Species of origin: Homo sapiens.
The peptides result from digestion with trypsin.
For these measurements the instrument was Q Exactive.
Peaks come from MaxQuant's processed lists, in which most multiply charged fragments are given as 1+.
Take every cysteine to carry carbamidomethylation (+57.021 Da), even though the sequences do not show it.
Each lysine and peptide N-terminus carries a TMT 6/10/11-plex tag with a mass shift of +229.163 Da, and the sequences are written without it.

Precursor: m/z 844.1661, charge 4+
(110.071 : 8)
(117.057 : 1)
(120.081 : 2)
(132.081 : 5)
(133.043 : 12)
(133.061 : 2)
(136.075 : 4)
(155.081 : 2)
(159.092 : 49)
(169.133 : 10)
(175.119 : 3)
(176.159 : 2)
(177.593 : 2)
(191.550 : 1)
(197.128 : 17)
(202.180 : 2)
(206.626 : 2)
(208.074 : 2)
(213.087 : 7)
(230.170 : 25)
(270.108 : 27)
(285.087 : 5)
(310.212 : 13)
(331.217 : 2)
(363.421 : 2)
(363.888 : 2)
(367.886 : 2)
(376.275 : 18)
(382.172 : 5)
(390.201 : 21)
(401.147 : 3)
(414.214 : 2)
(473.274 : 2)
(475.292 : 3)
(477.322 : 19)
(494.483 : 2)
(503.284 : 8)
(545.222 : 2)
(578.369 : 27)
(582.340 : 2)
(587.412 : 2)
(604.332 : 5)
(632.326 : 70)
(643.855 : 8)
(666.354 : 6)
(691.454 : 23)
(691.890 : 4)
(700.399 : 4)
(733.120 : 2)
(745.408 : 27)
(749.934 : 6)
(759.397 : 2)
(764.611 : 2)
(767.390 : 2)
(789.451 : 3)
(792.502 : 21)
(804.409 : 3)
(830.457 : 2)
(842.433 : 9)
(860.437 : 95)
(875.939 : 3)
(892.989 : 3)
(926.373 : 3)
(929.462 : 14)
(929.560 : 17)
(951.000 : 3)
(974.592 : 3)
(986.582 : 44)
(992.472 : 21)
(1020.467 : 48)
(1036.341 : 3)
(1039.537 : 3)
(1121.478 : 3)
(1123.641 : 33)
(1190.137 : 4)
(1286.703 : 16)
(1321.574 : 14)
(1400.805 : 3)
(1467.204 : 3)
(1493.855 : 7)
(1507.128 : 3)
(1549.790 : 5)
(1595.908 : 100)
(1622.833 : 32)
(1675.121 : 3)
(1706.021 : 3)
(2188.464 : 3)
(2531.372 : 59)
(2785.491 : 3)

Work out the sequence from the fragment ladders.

Since the precursor at m/z 844.1661 has charge 4+, its neutral mass is 3372.635 Da.

We read the y series from the C-terminus, starting from water plus a proton (19.018):
y1 376.275: +357.257 = K(+229.16)
y2 477.322: +101.047 = T
y3 578.369: +101.047 = T
y4 691.454: +113.085 = L/I
y5 792.502: +101.048 = T
y6 929.560: +137.058 = H
y7 986.582: +57.022 = G
y8 1123.641: +137.059 = H
y9 1286.703: +163.062 = Y
y(n) 1595.908: +309.205 = an open gap
Delta (MH+ - last y): 1777.73 = an open gap

Reading from the N-terminal end, the b series starts at a proton (1.007):
b1 390.201: +389.194 = C(+57.02) with the terminal +229.16
b2 503.284: +113.083 = L/I
b3 632.326: +129.042 = E
b4 745.408: +113.082 = L/I
b5 860.437: +115.029 = D
b6 1020.467: +160.030 = C(+57.02)
b8 1321.574: +301.107 = a gap that fits D + W (order open)

Across the two ladders, b 1321.574 to the complement of y 1595.908: 457.17 = an open gap

Partial sequence: CLELDC<301.107><457.17><309.205>YHGHTLTTK. Read L as L or I.

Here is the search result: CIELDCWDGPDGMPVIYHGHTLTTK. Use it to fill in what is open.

301.107 Da is WD, whose residues add up to 301.106.
457.17 Da is GPDGM, whose residues add up to 457.163.
309.205 Da is PVI, whose residues add up to 309.205.
Its calculated mass is 3372.635 Da, and the precursor gives 3372.635.

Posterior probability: 99%
Peak annotations: 376.275 -> y1 +K; 477.322 -> y2 +T; 578.369 -> y3 +T; 691.454 -> y4 +L; 792.502 -> y5 +T; 929.560 -> y6 +H; 986.582 -> y7 +G; 1123.641 -> y8 +H; 1286.703 -> y9 +Y; 643.855 -> y9(2+); 700.399 -> y10(2+) +I; 749.934 -> y11(2+) +V; 1595.908 -> y12 +P; 390.201 -> b1 +C; 503.284 -> b2 +I; 632.326 -> b3 +E; 745.408 -> b4 +L; 860.437 -> b5 +D; 1020.467 -> b6 +C; 1321.574 -> b8 +WD; 691.890 -> y10-NH3(2+); 789.451 -> y12-H2O(2+); 842.433 -> b5-H2O; 475.292 -> a2; 604.332 -> a3; 992.472 -> a6; 155.081 -> int GP; 169.133 -> int PV-CO; 197.128 -> int PV; 213.087 -> int PD; 270.108 -> int DGP; 310.212 -> int PVI; 401.147 -> int PDGM; 414.214 -> int IYH; 473.274 -> int PVIY; 110.071 -> immonium H; 133.043 -> immonium C(cam); 136.075 -> immonium Y; 159.092 -> immonium W; 230.170 -> tag ion